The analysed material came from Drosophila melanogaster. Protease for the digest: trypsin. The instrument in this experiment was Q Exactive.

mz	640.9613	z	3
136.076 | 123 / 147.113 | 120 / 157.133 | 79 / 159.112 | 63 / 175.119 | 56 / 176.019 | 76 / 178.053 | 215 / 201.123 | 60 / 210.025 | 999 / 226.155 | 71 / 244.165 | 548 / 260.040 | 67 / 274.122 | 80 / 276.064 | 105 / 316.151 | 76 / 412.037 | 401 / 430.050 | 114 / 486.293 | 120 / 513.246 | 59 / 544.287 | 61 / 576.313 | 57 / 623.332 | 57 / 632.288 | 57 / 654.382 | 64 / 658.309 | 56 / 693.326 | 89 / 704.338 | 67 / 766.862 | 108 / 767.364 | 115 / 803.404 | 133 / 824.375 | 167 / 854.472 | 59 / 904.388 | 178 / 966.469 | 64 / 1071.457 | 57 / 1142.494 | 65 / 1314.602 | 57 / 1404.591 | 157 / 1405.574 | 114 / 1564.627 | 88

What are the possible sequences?
  IC(+57.02)DFAGC(+57.02)ENRPDLEPK, 0.90

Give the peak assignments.
y1 147.113, y2-18 226.155, y2 244.165, b2 274.122, y4 486.293, y12^2 693.326, y13^2 766.862, y13^2 iso1 767.364, y14^2 824.375, y7 854.472, y15^2 904.388, y11 1314.602

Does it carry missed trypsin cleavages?
No site was missed.

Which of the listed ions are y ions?
y1, y2, y4, y7, y11, y12, y13, y14 and y15.

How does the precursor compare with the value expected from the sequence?
Theoretical m/z 640.9575; mass error +6.0 ppm.